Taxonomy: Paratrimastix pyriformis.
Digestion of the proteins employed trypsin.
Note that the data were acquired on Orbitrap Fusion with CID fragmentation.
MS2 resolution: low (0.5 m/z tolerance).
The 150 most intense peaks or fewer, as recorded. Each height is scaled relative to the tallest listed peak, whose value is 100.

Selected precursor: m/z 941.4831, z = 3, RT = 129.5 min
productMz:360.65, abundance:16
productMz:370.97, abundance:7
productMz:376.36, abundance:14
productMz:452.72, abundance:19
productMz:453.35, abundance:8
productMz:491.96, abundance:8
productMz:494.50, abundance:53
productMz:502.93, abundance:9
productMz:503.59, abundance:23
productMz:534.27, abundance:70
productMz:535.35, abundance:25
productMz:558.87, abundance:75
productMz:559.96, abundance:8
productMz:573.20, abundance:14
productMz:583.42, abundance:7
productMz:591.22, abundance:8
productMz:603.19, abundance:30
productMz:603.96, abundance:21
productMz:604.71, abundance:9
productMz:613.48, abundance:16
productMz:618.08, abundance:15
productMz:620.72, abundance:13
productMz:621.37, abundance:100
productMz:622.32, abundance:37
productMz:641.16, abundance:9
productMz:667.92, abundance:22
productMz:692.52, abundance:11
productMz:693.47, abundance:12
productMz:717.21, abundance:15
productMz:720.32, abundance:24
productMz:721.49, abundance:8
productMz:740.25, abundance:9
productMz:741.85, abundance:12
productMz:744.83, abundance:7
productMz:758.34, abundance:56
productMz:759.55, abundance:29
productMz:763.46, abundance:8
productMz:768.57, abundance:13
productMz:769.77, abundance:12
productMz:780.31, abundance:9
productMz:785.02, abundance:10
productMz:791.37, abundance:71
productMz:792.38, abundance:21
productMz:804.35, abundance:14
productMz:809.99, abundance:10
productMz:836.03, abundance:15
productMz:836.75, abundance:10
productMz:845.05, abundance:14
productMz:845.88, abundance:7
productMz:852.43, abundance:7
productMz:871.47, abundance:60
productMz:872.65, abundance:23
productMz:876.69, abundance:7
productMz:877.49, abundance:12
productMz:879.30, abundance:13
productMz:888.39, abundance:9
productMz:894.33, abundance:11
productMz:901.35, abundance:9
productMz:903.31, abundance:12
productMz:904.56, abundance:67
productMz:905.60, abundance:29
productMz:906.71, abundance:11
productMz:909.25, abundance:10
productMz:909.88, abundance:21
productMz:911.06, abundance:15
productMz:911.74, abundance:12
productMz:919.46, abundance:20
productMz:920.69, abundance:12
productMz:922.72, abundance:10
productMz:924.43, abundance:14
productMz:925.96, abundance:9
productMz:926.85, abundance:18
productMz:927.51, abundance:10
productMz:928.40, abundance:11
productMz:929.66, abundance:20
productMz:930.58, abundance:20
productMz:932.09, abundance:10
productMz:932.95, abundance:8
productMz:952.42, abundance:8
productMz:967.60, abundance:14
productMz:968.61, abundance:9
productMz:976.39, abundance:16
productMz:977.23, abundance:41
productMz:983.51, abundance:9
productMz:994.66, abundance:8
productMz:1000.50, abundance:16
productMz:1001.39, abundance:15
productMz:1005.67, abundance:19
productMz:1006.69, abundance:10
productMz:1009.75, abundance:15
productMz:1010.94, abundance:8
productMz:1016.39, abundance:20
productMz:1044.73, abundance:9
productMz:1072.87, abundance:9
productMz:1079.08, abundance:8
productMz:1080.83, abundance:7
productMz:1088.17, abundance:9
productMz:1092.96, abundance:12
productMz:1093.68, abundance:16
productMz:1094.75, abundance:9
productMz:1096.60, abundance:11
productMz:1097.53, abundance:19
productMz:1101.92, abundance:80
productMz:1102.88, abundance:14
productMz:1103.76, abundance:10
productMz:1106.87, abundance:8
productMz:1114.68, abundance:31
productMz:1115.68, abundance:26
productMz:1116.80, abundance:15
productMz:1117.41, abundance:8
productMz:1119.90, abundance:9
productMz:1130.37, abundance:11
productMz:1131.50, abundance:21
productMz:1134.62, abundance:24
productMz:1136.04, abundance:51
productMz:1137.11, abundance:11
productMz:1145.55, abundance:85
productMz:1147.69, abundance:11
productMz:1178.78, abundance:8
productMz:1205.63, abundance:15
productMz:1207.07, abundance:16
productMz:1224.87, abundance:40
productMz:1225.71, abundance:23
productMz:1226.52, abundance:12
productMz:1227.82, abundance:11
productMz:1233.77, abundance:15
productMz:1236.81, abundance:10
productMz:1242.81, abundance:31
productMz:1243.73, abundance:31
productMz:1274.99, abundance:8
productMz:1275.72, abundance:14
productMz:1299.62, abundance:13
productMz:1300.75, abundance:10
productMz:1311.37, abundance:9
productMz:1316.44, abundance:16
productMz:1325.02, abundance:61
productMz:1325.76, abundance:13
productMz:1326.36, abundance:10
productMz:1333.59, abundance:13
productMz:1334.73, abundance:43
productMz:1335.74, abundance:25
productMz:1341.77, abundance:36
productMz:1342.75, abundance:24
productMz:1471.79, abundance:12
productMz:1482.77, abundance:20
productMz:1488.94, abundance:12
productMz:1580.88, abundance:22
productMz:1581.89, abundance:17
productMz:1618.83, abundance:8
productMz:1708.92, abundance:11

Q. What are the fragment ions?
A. y4 at 534.27 | y4 M+1 at 535.35 | y5 at 621.37 | y5 M+1 at 622.32 | b4 at 720.32 | b4 M+1 at 721.49 | y6 at 758.34 | a5 at 763.46 | b5 or b12 2+ at 791.37 | y14 2+ at 845.05 | y7 at 871.47 | y7 M+1 at 872.65 | a6 at 876.69 | b6 at 904.56 | b6 M+1 at 905.60 | y8 at 1000.50 | b7 at 1005.67 | b7 M+1 at 1006.69 | y9-H2O at 1096.60 | b17 2+ at 1101.92 | y9 at 1114.68 | y9 M+1 at 1115.68 | b8 at 1134.62 | b18 2+ at 1145.55 | b9 at 1205.63 | y10 at 1242.81 | y10 M+1 at 1243.73 | b21 2+ at 1325.02 | b10 at 1334.73 | b10 M+1 at 1335.74 | y11 at 1341.77 | y11 M+1 at 1342.75 | y12 at 1488.94 | b12 at 1580.88 | b12 M+1 at 1581.89 | b13 at 1708.92

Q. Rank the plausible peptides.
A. (tmt)-QTNFALTEAEFVQNELHSPYVR (99%)

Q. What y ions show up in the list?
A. y4, y5, y6, y7, y8, y9, y10, y11, y12 and y14.